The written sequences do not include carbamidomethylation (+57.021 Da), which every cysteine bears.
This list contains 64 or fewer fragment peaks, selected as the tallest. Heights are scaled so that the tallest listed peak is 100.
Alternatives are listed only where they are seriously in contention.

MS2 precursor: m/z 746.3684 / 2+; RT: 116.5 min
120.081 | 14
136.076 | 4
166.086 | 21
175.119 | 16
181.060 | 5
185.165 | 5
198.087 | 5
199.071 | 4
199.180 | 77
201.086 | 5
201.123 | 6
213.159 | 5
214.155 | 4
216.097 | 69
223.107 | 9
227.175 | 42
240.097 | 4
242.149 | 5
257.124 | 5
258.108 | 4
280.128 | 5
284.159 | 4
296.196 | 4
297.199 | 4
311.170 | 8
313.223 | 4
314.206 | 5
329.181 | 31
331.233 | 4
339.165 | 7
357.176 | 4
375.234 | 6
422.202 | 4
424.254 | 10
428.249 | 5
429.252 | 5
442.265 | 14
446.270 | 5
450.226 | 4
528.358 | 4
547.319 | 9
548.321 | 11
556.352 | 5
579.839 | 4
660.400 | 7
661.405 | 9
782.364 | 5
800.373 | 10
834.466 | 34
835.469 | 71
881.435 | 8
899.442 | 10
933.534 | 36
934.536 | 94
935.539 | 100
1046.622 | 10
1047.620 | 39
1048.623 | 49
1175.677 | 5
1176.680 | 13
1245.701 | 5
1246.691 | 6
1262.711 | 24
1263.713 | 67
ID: QQVTVDEVLAEGGF
Confidence: 80%
Peaks accounted for: 120.081 (immonium F) | 166.086 (y(1)) | 223.107 (y(2)) | 240.097 (b(2)-NH3) | 257.124 (b(2)) | 280.128 (y(3)) | 339.165 (b(3)-NH3) | 782.364 (b(7)-H2O) | 800.373 (b(7)) | 881.435 (b(8)-H2O) | 899.442 (b(8))

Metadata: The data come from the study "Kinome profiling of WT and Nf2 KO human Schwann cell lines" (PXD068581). The sample derives from Homo sapiens. The sample: strain: hTERT ipn02.3 2lambda Schwann cell line; material: cultured Schwann cells; genotype: NF2 knockout; clone: NF2 knockout clone 3; medium: DMEM with 10% fetal bovine serum; extract: multiplexed kinase inhibitor bead (MIB) enrichment. Proteolysis was carried out with trypsin. Acquisition: HCD on Q Exactive HF.